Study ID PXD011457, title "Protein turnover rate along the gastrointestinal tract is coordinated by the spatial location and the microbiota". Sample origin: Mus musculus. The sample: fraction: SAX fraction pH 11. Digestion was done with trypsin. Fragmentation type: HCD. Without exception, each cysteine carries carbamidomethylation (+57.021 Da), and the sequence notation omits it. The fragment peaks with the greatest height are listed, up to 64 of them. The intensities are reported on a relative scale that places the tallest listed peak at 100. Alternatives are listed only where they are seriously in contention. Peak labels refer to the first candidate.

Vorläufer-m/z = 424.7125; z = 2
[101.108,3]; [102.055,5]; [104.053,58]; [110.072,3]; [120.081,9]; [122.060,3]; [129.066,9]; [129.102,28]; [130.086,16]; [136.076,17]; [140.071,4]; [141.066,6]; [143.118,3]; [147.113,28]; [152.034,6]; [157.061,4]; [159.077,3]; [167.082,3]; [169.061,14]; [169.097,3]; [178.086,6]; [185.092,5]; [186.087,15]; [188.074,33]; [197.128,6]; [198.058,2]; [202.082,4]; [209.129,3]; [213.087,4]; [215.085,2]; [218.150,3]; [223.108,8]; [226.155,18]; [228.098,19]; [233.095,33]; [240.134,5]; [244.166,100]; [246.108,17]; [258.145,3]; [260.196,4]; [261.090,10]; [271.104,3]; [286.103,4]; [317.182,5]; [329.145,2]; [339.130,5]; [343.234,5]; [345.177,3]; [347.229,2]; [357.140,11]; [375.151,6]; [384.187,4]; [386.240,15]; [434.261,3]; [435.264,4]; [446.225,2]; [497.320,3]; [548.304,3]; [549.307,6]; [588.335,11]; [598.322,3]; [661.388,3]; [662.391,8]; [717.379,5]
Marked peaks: 244.166 (y2), 104.053 (immonium M), 233.095 (a2), 147.113 (y1), 129.102 (y1-18), 228.098 (SSA-18 internal), 226.155 (y2-18), 246.108 (SSA internal), 130.086 (y1-17), 588.335 (y6), 261.090 (b2), 197.128 (VP internal), 375.151 (ESSA internal), 141.066 (SA-18 internal), 717.379 (y7), 240.134 (SAV-18 internal), 343.234 (y3), 102.055 (immonium E), 159.077 (SA internal), 258.145 (SAV internal), 101.108 (immonium K), 345.177 (SSAV internal)
Top candidate: MESSAVPK [very high, 99%]
Chemical formula: C35H61N9O13S
Calculated mass: 847.4110 Da
Error: -0.6 ppm
Explained intensity: 61%
Stretches of unproven order: S3-A5